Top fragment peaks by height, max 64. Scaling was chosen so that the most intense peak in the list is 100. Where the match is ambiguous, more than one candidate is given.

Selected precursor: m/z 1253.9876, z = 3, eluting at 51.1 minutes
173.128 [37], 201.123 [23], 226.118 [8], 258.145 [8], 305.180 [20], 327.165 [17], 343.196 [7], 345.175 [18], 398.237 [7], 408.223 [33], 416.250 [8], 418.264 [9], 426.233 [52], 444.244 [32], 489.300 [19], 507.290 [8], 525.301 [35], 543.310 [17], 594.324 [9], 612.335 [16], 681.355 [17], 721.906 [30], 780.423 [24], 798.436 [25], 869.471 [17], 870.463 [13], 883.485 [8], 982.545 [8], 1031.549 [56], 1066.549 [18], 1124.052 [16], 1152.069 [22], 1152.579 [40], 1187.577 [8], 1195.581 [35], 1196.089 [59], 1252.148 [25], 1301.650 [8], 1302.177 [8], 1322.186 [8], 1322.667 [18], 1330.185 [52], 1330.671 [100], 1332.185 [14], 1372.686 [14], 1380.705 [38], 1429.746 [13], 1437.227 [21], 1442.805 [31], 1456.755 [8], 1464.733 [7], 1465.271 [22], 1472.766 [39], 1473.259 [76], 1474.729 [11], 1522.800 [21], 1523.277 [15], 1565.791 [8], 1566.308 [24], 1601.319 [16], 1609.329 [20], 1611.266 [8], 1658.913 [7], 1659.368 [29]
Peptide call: TVGSVVSSVALTGVLSGNGGTNVNM(+15.99)PVSKPTSWAAIASK
Chance of being right: 99%
Modifications: oxidation on M25 | Molecular formula: C162H271N45O55S | Precursor error: -2.7 ppm | Share of listed intensity explained: 68% | Source protein: YTH domain-containing family protein 1 (YTHDF1, Q9BYJ9) | Protein's organism: Homo sapiens | Neutral mass: 3758.941 Da
Peak annotations:
173.128 [37] = a2+, 201.123 [23] = b2+, 226.118 [8] = ?, 258.145 [8] = b3+, 305.180 [20] = y3+, 327.165 [17] = b4-H2O+, 343.196 [7] = internal VGSV, 345.175 [18] = b4+, 398.237 [7] = ?, 408.223 [33] = y8-H2O++, 416.250 [8] = a5+, 418.264 [9] = y4+, 426.233 [52] = b5-H2O+, 444.244 [32] = b5+, 489.300 [19] = y5+, 507.290 [8] = ?, 525.301 [35] = b6-H2O+, 543.310 [17] = b6+, 594.324 [9] = ?, 612.335 [16] = b7-H2O+, 681.355 [17] = ?, 721.906 [30] = y14++, 780.423 [24] = ?, 798.436 [25] = b9-H2O+, 869.471 [17] = b10-H2O+, 870.463 [13] = ?, 883.485 [8] = ?, 982.545 [8] = b11-H2O+, 1031.549 [56] = y10+, 1066.549 [18] = y21++, 1124.052 [16] = ?, 1152.069 [22] = y23++, 1152.579 [40] = y23++ isotope, 1187.577 [8] = ?, 1195.581 [35] = y24++, 1196.089 [59] = y24++ isotope, 1252.148 [25] = y25++, 1301.650 [8] = y26++, 1302.177 [8] = ?, 1322.186 [8] = ?, 1322.667 [18] = ?, 1330.185 [52] = y27++, 1330.671 [100] = ?, 1332.185 [14] = ?, 1372.686 [14] = ?, 1380.705 [38] = y28++, 1429.746 [13] = ?, 1437.227 [21] = y29++, 1442.805 [31] = y14+, 1456.755 [8] = ?, 1464.733 [7] = ?, 1465.271 [22] = ?, 1472.766 [39] = y30++, 1473.259 [76] = y30++ isotope, 1474.729 [11] = ?, 1522.800 [21] = ?, 1523.277 [15] = ?, 1565.791 [8] = y32++, 1566.308 [24] = ?, 1601.319 [16] = ?, 1609.329 [20] = y33++, 1611.266 [8] = ?, 1658.913 [7] = ?, 1659.368 [29] = ?

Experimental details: The sample material stems from Homo sapiens. Digest: trypsin. The peptide ions were fragmented by HCD.